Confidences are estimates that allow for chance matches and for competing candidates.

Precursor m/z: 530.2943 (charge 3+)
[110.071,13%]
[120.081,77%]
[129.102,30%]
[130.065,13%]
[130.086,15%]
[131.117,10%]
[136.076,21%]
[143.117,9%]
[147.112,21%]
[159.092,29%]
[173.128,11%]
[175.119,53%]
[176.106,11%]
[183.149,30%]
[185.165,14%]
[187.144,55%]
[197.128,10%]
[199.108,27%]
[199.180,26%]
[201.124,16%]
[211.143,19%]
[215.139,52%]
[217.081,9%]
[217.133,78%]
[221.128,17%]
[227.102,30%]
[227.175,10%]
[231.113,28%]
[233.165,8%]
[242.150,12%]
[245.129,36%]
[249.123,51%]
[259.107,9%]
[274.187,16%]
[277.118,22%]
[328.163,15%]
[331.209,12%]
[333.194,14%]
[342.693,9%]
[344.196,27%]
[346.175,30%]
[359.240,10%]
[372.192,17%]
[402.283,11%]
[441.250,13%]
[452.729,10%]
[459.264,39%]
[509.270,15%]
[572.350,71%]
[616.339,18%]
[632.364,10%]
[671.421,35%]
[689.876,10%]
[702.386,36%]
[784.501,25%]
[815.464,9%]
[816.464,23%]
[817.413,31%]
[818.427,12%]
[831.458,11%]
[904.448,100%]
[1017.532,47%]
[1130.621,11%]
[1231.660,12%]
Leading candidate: LPFTLLSDEGNKVR - 99%
Mods: none
Formula: C71H117N19O22
Theoretical neutral mass: 1587.8621 Da
Marked peaks:
120.081 → imm(F)
175.119 → y1
183.149 → a2
211.143 → b2
274.187 → y2
328.163 → internal PFT-H2O
342.693 → y6-H2O++
346.175 → internal PFT
402.283 → y3
441.250 → b4-H2O
452.729 → y8++
459.264 → b4
509.270 → y9++
572.350 → b5
616.339 → y11++
689.876 → y12++
702.386 → y6
817.413 → y7
904.448 → y8
1017.532 → y9
1130.621 → y10
1231.660 → y11

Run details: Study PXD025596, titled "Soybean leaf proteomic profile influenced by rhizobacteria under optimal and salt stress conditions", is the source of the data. The sample under study is from Glycine max. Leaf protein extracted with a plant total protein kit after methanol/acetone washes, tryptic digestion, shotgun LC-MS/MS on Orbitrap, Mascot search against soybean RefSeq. Experimental condition: material: leaf; setting: growth chamber, vermiculite; time: 28 days after planting. The enzyme used for digestion was trypsin. Acquisition instrument: Q Exactive HF.